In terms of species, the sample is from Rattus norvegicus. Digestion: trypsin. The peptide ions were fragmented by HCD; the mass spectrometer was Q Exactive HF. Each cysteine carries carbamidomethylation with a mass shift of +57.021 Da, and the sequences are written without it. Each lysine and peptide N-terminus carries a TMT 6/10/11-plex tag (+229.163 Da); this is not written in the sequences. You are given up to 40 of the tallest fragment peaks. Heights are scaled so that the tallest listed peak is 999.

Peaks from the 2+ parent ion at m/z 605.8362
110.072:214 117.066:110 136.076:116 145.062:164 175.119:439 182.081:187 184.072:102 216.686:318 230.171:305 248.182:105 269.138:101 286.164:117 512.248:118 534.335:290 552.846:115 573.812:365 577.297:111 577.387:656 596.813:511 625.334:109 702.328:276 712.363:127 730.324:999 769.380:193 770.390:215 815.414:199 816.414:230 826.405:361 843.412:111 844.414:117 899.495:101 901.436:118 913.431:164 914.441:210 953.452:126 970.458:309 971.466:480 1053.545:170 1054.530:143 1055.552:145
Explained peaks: y1 (175.119), b6 (899.495), imm(H) (110.072), whole tag (230.171)
Interpretation: SFLNAHHR
Match confidence: 0.90
PTMs: only the fixed ones; Precursor error: +0.7 ppm; Intensity explained: 11%; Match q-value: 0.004; From protein: Neuroendocrine secretory protein 55 (Gnas, Q792G6); Species: Rattus norvegicus; Order not fixed by the main ion series: S1-H6